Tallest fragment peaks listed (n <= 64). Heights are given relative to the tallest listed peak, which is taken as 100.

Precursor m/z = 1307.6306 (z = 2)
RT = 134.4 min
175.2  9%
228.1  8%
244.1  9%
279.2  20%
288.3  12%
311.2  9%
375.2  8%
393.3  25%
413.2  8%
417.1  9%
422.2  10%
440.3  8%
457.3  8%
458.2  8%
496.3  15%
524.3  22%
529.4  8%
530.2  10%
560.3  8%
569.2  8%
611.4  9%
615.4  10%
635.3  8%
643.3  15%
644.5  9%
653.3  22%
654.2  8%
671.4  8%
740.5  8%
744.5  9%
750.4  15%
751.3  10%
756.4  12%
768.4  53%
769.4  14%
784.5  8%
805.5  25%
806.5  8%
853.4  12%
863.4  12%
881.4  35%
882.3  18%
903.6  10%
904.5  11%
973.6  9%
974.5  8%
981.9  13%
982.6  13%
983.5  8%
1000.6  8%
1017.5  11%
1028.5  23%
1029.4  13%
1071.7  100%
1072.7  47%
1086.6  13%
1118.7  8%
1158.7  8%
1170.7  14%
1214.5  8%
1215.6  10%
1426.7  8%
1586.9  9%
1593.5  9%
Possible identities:
  [+27.9949]-LHNMEDLFGEVMVPTEEVVEIR 0.90
Modifications: formylation on the N-terminus
Precursor mass error: +0.4 ppm
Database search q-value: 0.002
Observed mass: 2613.247 Da
Labelled peaks:
175.2  9% [y1]
228.1  8% [none]
244.1  9% [none]
279.2  20% [b2]
288.3  12% [y2]
311.2  9% [none]
375.2  8% [b3-H2O]
393.3  25% [b3]
413.2  8% [none]
417.1  9% [none]
422.2  10% [none]
440.3  8% [none]
457.3  8% [none]
458.2  8% [none]
496.3  15% [a4]
524.3  22% [b4]
529.4  8% [none]
530.2  10% [none]
560.3  8% [none]
569.2  8% [none]
611.4  9% [none]
615.4  10% [y5]
635.3  8% [b5-H2O]
643.3  15% [none]
644.5  9% [none]
653.3  22% [b5]
654.2  8% [b5 isotope]
671.4  8% [none]
740.5  8% [none]
744.5  9% [y6]
750.4  15% [b6-H2O]
751.3  10% [none]
756.4  12% [none]
768.4  53% [b6]
769.4  14% [b6 isotope]
784.5  8% [none]
805.5  25% [none]
806.5  8% [none]
853.4  12% [a7]
863.4  12% [b7-H2O]
881.4  35% [b7]
882.3  18% [b7 isotope]
903.6  10% [none]
904.5  11% [none]
973.6  9% [none]
974.5  8% [none]
981.9  13% [none]
982.6  13% [none]
983.5  8% [none]
1000.6  8% [a8]
1017.5  11% [none]
1028.5  23% [b8]
1029.4  13% [b8 isotope]
1071.7  100% [y9]
1072.7  47% [y9 isotope]
1086.6  13% [none]
1118.7  8% [none]
1158.7  8% [none]
1170.7  14% [y10]
1214.5  8% [b10]
1215.6  10% [none]
1426.7  8% [b12-H2O]
1586.9  9% [y14]
1593.5  9% [none]

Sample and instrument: Protein cleavage by trypsin. Run on Orbitrap Fusion, fragmented with HCD. The fragment scans are low resolution (about ±0.5 m/z).